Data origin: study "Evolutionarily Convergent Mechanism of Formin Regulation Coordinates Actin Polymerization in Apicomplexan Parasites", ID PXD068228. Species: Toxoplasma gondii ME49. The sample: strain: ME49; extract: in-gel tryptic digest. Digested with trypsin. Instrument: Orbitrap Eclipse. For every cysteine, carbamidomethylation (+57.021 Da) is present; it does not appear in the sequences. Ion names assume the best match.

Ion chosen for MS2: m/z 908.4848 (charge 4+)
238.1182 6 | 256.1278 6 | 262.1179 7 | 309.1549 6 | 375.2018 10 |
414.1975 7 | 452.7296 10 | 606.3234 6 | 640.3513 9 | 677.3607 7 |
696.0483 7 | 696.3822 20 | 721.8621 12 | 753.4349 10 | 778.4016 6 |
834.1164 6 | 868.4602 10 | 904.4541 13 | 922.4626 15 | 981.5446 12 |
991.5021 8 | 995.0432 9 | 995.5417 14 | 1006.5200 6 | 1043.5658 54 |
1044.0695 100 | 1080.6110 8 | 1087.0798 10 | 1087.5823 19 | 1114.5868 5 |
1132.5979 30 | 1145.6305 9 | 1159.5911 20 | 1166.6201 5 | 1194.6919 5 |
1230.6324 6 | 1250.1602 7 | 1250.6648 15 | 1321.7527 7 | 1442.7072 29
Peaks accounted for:
  640.3513 y6
  753.4349 y7
  868.4602 y8
  981.5446 y9
  1080.6110 y10
  1321.7527 y13
  995.0432 y20²⁺
  1043.5658 y21²⁺
  696.0483 y21³⁺
  1087.0798 y22²⁺
  1250.1602 y26²⁺
  606.3234 b7
  677.3607 b8
  922.4626 b11
  1132.5979 b13
  375.2018 b4-H2O
  904.4541 b11-H2O
  1114.5868 b13-H2O
  238.1182 int. ASP-H2O
  256.1278 int. ASP
  414.1975 int. PASAS
  995.5417 y20²⁺ 13C
  1044.0695 y21²⁺ 13C
  1087.5823 y22²⁺ 13C
  1250.6648 y26²⁺ 13C
Best candidate: PPPTAAAASASPLPASASPPIGGEDVGALVIDIGAHTVR
Confidence in the match: strong, 90%
Modified residues: none
Explained intensity: 72%
Bonds covered: 13 of 38
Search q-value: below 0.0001
From protein: Actin-related protein ARP4A (ARP4A, S8F7M5)
Neutral mass: 3629.910 Da
Stretches of unproven order: P1-A7, S9-S11, P12-L13, P14-A17, P20-V26, G27-L29, G34-R39
Apparently also in the isolation window: NFLPDAPAPALCDFLR [z=2] - b2 262.1179, y8 991.5021, y10 1159.5911, y11 1230.6324, y13 1442.7072